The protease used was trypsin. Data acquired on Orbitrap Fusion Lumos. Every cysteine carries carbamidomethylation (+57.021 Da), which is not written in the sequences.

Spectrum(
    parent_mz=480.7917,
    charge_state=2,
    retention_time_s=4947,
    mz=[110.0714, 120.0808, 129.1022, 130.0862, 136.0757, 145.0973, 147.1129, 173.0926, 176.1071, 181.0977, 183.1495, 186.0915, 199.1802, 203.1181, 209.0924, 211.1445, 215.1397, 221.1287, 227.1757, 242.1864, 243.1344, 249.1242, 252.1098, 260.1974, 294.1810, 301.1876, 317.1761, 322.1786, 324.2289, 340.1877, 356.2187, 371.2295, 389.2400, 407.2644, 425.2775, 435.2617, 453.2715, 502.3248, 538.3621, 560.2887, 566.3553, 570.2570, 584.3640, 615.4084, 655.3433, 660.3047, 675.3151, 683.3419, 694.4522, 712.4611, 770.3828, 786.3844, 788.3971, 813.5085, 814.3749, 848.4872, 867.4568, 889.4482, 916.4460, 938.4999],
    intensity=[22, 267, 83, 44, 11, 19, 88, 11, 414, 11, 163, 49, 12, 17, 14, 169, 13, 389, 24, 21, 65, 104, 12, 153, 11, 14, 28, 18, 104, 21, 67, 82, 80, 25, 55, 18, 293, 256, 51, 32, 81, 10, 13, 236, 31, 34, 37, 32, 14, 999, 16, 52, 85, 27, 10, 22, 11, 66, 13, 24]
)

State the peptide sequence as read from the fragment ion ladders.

Since the precursor at m/z 480.7917 has charge 2+, its neutral mass is 959.569 Da.

y series read C-terminus first; origin at water plus a proton (19.018):
y1 147.1129: +128.0951 = K
y2 260.1974: +113.0845 = L/I
y3 389.2400: +129.0426 = E
y4 502.3248: +113.0848 = L/I
y5 615.4084: +113.0836 = L/I
y6 712.4611: +97.0527 = P
y7 813.5085: +101.0474 = T
Intact peptide (MH+) less the final y ion: 147.07 = F

The peptide comes out as FTPLLELK, calculated mass 959.569 Da. Note that the steps do not separate L from I.

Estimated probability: 99%
Peak labels: y1 at 147.1129; y2 at 260.1974; y3 at 389.2400; y4 at 502.3248; y5 at 615.4084; y6 at 712.4611; y7 at 813.5085; b2 at 249.1242; y1-H2O at 129.1022; y1-NH3 at 130.0862; y2-H2O at 242.1864; y3-H2O at 371.2295; y6-H2O at 694.4522; a2 at 221.1287; int PL-CO at 183.1495; int LL-CO at 199.1802; int PL at 211.1445; int LE-CO at 215.1397; int LL at 227.1757; int LE at 243.1344; int PLL at 324.2289; int LLE at 356.2187; int TPLL at 425.2775; int PLLE at 453.2715; int PLLEL at 566.3553; imm F at 120.0808